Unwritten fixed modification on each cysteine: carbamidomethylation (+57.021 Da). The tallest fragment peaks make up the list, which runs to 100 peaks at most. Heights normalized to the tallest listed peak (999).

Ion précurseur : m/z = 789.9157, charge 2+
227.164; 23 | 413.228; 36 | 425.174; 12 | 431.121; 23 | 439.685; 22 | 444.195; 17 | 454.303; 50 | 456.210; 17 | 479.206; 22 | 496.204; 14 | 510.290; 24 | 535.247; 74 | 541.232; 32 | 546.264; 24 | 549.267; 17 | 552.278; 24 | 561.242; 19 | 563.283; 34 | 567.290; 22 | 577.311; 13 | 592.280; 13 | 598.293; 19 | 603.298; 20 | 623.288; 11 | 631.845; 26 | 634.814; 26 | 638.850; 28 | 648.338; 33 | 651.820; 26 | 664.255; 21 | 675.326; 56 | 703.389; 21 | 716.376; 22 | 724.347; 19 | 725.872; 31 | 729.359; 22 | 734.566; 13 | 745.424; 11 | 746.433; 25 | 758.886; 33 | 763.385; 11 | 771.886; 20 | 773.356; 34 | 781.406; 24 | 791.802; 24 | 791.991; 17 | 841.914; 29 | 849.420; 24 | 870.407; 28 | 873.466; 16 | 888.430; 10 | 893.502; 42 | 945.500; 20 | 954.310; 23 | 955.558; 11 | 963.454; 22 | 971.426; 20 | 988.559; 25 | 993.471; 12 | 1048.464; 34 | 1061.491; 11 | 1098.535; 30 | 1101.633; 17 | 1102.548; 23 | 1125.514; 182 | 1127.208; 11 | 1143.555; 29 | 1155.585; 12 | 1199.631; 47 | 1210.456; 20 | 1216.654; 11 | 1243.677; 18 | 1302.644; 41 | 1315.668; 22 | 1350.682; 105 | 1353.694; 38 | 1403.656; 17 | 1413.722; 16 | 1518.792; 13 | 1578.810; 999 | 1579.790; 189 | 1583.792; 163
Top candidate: FTNDIKDAGYPKPI, moderate
Observed mass: 1577.817 Da
Labelled peaks:
y4: 454.303
y7: 745.424
y9: 988.559
y10: 1101.633
y11: 1216.654
y13^2: 716.376
b10: 1125.514
b12: 1350.682
y11-NH3: 1199.631
y13-H2O: 1413.722
precursor-NH3^2: 781.406
precursor: 1578.810

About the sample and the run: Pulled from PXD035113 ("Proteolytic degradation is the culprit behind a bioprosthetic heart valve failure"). The origin of the sample is Homo sapiens. Peptides were produced with trypsin as the protease. For these measurements the instrument was maXis.